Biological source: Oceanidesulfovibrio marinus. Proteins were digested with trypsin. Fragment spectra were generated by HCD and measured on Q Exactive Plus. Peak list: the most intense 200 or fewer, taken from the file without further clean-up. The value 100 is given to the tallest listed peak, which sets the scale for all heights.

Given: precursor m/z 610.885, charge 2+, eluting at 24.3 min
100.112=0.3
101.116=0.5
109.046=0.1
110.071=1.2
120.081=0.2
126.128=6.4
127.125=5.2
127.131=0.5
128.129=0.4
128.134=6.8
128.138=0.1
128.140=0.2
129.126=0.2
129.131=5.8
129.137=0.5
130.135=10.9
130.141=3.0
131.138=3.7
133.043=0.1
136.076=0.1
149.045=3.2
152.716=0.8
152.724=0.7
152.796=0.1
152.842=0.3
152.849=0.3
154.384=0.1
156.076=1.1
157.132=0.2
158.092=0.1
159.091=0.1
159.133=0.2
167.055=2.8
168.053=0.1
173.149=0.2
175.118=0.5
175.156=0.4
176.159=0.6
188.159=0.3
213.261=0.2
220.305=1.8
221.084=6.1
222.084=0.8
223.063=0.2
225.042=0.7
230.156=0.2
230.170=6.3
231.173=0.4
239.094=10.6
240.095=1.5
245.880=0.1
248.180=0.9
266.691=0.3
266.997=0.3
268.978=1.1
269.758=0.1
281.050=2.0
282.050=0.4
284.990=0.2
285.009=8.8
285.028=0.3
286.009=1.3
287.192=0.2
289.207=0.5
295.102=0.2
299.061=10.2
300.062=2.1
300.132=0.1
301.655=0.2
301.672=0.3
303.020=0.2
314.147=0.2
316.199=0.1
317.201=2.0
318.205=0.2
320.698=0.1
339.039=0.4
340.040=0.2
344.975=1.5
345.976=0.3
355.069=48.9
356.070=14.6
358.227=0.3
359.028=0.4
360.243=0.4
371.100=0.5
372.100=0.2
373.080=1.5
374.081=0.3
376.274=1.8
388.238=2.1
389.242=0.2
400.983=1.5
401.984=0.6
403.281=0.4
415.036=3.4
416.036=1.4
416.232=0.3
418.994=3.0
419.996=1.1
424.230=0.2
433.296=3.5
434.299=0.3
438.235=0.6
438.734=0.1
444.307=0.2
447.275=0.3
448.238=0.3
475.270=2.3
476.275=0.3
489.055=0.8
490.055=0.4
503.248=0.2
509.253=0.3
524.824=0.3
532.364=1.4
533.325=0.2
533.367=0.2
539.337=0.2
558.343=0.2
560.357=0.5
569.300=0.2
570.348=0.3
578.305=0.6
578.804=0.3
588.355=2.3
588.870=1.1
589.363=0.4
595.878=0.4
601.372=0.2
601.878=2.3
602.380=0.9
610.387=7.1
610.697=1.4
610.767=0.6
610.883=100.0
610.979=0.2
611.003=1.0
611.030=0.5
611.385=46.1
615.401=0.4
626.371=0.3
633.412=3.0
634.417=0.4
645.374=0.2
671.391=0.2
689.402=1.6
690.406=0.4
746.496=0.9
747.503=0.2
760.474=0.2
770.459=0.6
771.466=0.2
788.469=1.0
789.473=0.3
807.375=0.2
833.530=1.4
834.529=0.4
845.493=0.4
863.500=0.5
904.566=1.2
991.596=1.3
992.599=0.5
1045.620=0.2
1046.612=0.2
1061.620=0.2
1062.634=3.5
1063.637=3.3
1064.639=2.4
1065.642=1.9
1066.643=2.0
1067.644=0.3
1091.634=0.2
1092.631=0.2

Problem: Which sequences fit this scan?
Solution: (+229.16)-SASITVGK(+229.16) (0.99)

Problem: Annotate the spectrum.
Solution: tag reporter 126.128 | tag reporter 127.125 | tag reporter 127.131 | tag reporter 128.129 | tag reporter 128.134 | tag reporter 128.138 | tag reporter 128.140 | tag reporter 129.126 | tag reporter 129.131 | tag reporter 129.137 | tag reporter 130.135 | tag reporter 130.141 | tag reporter 131.138 | whole tag 230.170 | whole tag isotope 231.173 | a1 289.207 | b1 317.201 | b1 isotope 318.205 | a2 360.243 | y1 376.274 | b2 388.238 | b2 isotope 389.242 | y2 433.296 | y2 isotope 434.299 | a3 447.275 | b3 475.270 | b3 isotope 476.275 | y3 532.364 | y3 isotope 533.367 | a4 560.357 | b4-H2O 570.348 | b4 588.355 | b4 isotope 589.363 | precursor-H2O^2 601.878 | precursor-H2O^2 isotope 602.380 | precursor^2 610.883 | y4-H2O 615.401 | y4 633.412 | y4 isotope 634.417 | b5-H2O 671.391 | b5 689.402 | b5 isotope 690.406 | y5 746.496 | y5 isotope 747.503 | a6 760.474 | b6-H2O 770.459 | b6-H2O isotope 771.466 | b6 788.469 | b6 isotope 789.473 | y6 833.530 | y6 isotope 834.529 | b7 845.493 | y7 904.566

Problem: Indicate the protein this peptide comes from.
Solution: Nucleotide sugar dehydrogenase (DQK91_13895, A0A6P1ZHS2), residues 106 to 113.